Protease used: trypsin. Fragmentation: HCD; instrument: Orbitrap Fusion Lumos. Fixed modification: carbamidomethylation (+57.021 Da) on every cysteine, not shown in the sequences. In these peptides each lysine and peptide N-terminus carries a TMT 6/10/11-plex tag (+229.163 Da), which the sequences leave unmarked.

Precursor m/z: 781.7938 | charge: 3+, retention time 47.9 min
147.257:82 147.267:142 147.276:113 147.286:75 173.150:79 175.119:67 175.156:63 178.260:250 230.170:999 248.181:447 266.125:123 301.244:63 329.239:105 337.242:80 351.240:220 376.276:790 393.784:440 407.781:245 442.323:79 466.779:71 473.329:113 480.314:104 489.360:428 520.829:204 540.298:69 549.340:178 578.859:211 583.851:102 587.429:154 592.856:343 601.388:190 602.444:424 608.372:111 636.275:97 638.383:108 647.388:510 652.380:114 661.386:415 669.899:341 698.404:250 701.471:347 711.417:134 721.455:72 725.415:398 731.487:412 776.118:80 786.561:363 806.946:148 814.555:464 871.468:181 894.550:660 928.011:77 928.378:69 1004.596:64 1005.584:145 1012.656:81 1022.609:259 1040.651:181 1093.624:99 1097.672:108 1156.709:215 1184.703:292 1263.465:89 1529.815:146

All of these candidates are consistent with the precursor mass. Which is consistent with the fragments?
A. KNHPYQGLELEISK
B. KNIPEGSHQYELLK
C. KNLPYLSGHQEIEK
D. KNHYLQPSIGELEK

Answer: B, KNIPEGSHQYELLK. Matched b and y fragment ions: 4 for A, 23 for B, 7 for C and 5 for D.

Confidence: near certain, 99%
Peaks accounted for:
- 230.17: intact tag
- 266.13: internal-HQ
- 351.24: b2++
- 376.28: y1
- 407.78: b3++
- 489.36: y2
- 520.83: b5++
- 549.34: b6++
- 583.85: b7-H2O++
- 587.43: b1
- 592.86: b7++
- 602.44: y3
- 636.28: internal-PEGSHQ
- 652.38: b8-H2O++
- 661.39: b8++
- 701.47: b2
- 725.42: b9++
- 731.49: y4
- 776.12: prec-NH3+++
- 786.56: a3
- 806.95: b10++
- 814.56: b3
- 871.47: b11++
- 894.55: y5
- 928.01: b12++
- 1004.60: y6-H2O
- 1005.58: y6-NH3
- 1012.66: a5
- 1022.61: y6
- 1040.65: b5
- 1097.67: b6
- 1156.71: a7
- 1184.70: b7
- 1529.82: y11